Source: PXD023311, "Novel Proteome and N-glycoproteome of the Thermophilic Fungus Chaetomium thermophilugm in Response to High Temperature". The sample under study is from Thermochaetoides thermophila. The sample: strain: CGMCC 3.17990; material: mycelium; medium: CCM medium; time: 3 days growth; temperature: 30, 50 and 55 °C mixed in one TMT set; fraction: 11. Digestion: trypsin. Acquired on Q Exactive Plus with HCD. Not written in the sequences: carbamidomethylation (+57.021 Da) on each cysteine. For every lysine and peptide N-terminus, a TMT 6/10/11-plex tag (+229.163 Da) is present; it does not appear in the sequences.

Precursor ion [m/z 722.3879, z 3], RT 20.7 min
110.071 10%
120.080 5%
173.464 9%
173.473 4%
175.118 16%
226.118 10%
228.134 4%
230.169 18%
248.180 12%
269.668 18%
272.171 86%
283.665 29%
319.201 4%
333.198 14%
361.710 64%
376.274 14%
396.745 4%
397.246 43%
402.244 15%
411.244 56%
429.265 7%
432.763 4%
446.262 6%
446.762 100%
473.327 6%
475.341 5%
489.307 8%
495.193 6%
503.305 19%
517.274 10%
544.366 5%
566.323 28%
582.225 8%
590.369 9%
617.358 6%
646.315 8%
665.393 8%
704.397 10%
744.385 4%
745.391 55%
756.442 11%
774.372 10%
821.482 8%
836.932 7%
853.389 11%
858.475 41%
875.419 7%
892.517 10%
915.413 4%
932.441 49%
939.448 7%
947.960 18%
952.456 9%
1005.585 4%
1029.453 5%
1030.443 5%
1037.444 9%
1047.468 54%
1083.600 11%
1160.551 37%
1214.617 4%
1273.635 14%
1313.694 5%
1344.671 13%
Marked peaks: 175.118 [y1], 402.244 [y3], 517.274 [y4], 646.315 [y5], 774.372 [y6], 875.419 [y7], 932.441 [y8], 1047.468 [y9], 1160.551 [y10], 1273.635 [y11], 1344.671 [y12], 429.265 [b2], 566.323 [b3], 283.665 [b3^2], 665.393 [b4], 333.198 [b4^2], 361.710 [b5^2], 821.482 [b6], 411.244 [b6^2], 892.517 [b7], 446.762 [b7^2], 503.305 [b8^2], 617.358 [b10^2], 915.413 [y8-NH3], 1029.453 [y9-H2O], 1030.443 [y9-NH3], 704.397 [b5-H2O], 228.134 [internal LN], 110.071 [Imm-H], 230.169 [tag ion]
Candidate: QAHVGVALLN[Deamidated]GTQEDLNR [firm]
Modifications: deamidation on N10 | Calculated monoisotopic mass: 2164.1439 Da | Precursor mass error: -1.0 ppm | Explained intensity: 58% | Backbone bonds with an ion: 15 of 17 | Protein: Cation-transporting ATPase-like protein (CTHT_0032200, G0S4Z4) | Position in protein: 869-886 | Taxon: Chaetomium thermophilum